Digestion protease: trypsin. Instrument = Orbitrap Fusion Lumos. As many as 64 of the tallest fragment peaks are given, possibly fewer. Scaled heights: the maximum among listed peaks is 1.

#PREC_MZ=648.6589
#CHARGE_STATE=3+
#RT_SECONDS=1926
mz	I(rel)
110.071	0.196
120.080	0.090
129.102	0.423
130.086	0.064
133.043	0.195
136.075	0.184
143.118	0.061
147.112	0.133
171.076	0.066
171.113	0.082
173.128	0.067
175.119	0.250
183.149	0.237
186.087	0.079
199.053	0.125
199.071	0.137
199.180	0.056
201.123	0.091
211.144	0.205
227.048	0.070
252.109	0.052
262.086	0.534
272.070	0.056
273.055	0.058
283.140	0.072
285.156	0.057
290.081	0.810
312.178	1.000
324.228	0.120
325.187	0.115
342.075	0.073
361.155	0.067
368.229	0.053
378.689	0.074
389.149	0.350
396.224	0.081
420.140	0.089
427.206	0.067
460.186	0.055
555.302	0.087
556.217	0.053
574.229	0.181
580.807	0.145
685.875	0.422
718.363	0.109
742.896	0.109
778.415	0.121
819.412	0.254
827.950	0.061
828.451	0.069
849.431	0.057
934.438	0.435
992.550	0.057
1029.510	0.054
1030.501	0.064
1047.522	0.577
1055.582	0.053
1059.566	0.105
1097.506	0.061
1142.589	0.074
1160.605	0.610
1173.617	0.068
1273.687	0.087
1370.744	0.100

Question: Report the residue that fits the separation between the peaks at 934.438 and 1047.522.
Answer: Difference 113.084, in line with leucine or isoleucine (L/I) (residue mass 113.084).

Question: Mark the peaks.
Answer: 175.119 [y1], 312.178 [y2], 427.206 [y3], 555.302 [y4], 718.363 [y5], 819.412 [y6], 934.438 [y7], 1047.522 [y8], 1160.605 [y9], 580.807 [y9^2+], 1273.687 [y10], 1370.744 [y11], 685.875 [y11^2+], 742.896 [y12^2+], 778.415 [y13^2+], 827.950 [y14^2+], 290.081 [b2], 389.149 [b3], 460.186 [b4], 574.229 [b5], 1029.510 [y8-H2O], 1030.501 [y8-NH3], 1142.589 [y9-H2O], 272.070 [b2-H2O], 556.217 [b5-H2O], 133.043 [a1], 262.086 [a2], 361.155 [a3], 143.118 [internal-VA-CO], 171.113 [internal-VA], 183.149 [internal-PI-CO], 186.087 [internal-AN], 211.144 [internal-PI], 283.140 [internal-ANP], 285.156 [internal-VAN], 324.228 [internal-PII], 325.187 [internal-NPI], 396.224 [internal-ANPI], 110.071 [immonium H], 136.075 [immonium Y], 828.451 [y14^2+ iso1]

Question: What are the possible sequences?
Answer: C(cam)EVANPIIIDTYKDHR [99%]

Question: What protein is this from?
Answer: 3-phosphoshikimate 1-carboxyvinyltransferase (aroA, A0A2G8IBA8), residues 357 to 372.

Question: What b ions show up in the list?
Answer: b2, b3, b4 and b5.

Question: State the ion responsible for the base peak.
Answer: m/z 312.178 = y2; the last 2 residues (HR), charge 1+.